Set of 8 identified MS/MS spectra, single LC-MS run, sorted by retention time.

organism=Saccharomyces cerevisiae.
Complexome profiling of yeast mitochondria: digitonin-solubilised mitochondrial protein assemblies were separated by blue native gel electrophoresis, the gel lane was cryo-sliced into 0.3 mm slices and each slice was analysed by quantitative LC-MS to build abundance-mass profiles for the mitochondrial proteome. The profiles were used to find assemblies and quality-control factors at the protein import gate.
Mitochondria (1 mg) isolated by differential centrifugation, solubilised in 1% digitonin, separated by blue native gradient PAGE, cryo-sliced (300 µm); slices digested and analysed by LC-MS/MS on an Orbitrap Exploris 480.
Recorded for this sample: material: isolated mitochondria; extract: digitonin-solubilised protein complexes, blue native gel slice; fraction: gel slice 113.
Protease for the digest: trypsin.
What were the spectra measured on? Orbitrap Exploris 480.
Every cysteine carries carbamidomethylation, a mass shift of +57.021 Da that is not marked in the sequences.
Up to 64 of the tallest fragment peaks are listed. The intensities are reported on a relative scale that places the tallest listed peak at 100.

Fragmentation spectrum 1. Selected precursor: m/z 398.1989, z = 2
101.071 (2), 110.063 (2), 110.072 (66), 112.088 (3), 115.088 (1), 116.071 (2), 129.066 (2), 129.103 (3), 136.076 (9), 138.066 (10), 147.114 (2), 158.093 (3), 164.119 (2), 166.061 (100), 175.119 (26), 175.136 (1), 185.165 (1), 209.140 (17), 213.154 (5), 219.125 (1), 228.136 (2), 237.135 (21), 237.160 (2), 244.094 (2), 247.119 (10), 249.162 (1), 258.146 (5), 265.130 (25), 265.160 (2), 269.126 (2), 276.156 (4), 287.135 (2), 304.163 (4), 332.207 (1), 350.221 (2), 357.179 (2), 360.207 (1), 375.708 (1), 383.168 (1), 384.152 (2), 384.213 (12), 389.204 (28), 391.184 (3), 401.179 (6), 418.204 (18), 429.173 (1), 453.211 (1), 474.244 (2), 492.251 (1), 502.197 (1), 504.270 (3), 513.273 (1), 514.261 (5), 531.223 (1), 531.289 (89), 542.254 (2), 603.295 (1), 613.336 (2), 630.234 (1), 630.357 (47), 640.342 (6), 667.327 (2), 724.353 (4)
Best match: AGYIDEK [fairly high]
Formula: C35H54N8O13 | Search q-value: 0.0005 | Measured neutral mass: 794.383 Da
Peak annotations:
a2	101.071
b2	129.066
y1-H2O	129.103
Y immonium	136.076
y1	147.114
y2-H2O	258.146
y2	276.156
y3	391.184
y4	504.270
y5	667.327
y6	724.353

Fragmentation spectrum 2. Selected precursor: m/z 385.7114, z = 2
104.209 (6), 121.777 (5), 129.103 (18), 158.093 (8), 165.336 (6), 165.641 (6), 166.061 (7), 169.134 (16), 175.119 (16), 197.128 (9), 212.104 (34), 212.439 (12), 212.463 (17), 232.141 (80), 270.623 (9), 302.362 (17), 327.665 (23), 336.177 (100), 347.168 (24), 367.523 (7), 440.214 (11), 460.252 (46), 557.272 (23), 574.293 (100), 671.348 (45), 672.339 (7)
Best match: VPNLDGR [high]
Formula: C32H55N11O11 | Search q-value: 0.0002 | Measured neutral mass: 769.408 Da
Peak annotations:
y1-NH3	158.093
a2	169.134
y1	175.119
b2	197.128
int PN	212.104
y2	232.141
y6-NH3++	327.665
y6++	336.177
y3	347.168
int PNLD	440.214
y4	460.252
y5-NH3	557.272
y5	574.293
y6	671.348

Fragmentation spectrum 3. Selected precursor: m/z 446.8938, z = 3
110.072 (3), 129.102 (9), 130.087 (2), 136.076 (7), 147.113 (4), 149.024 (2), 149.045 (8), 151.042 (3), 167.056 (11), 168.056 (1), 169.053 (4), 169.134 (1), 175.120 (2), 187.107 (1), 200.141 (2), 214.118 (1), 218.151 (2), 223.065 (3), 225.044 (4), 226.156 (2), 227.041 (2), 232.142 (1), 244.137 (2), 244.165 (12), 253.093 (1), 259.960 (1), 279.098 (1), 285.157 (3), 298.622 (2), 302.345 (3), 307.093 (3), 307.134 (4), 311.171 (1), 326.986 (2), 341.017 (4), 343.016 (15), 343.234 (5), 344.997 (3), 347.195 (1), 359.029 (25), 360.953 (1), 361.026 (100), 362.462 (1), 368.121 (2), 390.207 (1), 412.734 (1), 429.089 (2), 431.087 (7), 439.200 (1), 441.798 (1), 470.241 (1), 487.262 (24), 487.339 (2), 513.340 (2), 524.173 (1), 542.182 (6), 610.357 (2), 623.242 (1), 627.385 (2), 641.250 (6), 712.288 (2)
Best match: SSHDDVANGIVPK [fairly high]
Formula: C56H91N17O21 | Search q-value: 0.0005 | Measured neutral mass: 1337.660 Da
Peak annotations:
H immonium	110.072
y1-H2O	129.102
y1-NH3	130.087
y1	147.113
y2-H2O	226.156
y2	244.165
y3	343.234
y5	513.340
b5-H2O	524.173
b5	542.182
y6-NH3	610.357
b6-H2O	623.242
y6	627.385
b6	641.250
b7	712.288

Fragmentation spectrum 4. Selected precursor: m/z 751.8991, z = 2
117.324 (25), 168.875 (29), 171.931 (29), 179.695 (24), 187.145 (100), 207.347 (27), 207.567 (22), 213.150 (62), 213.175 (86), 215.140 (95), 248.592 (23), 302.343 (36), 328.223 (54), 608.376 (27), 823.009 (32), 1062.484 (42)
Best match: TILIQTHEMTTSK [fairly high]
Formula: C64H111N17O22S | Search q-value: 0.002 | Measured neutral mass: 1501.784 Da
Peak annotations:
a2	187.145
b2	215.140
b3	328.223
y9	1062.484

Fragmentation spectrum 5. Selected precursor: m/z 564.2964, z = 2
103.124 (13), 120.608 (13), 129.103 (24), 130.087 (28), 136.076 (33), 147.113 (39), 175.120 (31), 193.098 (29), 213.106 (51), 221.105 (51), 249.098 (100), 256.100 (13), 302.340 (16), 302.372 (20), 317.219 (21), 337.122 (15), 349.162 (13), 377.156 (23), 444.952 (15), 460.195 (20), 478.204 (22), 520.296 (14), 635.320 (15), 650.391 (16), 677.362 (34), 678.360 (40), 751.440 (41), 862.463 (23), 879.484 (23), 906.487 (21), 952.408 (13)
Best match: (pyro)-QHQTYGLGIK [high]
Formula: C51H78N14O15 | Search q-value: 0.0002 | Measured neutral mass: 1126.578 Da
Peak annotations:
y1-H2O	129.103
y1-NH3	130.087
Y immonium	136.076
y1	147.113
a2	221.105
b2	249.098
y3	317.219
a3	349.162
b3	377.156
b4-H2O	460.195
b4	478.204
y6	650.391
y7	751.440
y8-NH3	862.463
y8	879.484

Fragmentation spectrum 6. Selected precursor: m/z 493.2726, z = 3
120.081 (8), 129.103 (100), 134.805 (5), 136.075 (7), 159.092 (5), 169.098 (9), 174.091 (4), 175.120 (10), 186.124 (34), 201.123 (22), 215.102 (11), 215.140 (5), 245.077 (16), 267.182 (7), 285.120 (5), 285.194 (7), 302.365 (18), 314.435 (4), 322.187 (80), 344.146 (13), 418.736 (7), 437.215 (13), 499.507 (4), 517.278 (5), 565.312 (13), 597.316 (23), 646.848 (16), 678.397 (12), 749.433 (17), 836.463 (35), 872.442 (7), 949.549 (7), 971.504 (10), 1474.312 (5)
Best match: GKVDELSALKDFR [high]
Formula: C65H108N18O21 | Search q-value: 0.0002 | Measured neutral mass: 1476.796 Da
Peak annotations:
F immonium	120.081
b2-NH3	169.098
y1	175.120
b2	186.124
int LS	201.123
int VD	215.102
int DE	245.077
b3-H2O	267.182
b3	285.194
y2	322.187
int VDE	344.146
y7++	418.736
y3	437.215
y4	565.312
y10++	597.316
y11++	646.848
y5	678.397
y6	749.433
y7	836.463
y8	949.549

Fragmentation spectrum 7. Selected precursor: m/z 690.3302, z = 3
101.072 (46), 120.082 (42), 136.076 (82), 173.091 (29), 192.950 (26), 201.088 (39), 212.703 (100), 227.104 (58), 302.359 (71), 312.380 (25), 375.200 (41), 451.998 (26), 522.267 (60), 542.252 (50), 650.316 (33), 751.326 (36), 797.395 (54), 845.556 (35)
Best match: AEINNPEVQYNFQFNNK [fairly high]
Formula: C92H133N25O30 | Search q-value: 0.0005 | Measured neutral mass: 2067.969 Da
Peak annotations:
Q immonium	101.072
F immonium	120.082
Y immonium	136.076
a2	173.091
b2	201.088
int PE	227.104
y3	375.200
y4	522.267
b5	542.252
y5	650.316
b7-NH3	751.326
y6	797.395

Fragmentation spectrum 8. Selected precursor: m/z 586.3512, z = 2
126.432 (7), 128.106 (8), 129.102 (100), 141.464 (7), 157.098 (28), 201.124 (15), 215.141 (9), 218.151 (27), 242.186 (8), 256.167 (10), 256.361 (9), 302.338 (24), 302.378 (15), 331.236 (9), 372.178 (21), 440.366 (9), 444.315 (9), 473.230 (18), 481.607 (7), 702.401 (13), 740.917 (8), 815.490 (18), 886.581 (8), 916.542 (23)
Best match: GVVTLEEILKA [high]
Formula: C53H94N12O17 | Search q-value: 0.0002 | Measured neutral mass: 1170.688 Da
Peak annotations:
a2	129.102
b2	157.098
y2-NH3	201.124
int TL	215.141
y2	218.151
int LK	242.186
b3	256.167
y3	331.236
int LEE	372.178
y4	444.315
y6	702.401
y7	815.490
y8	916.542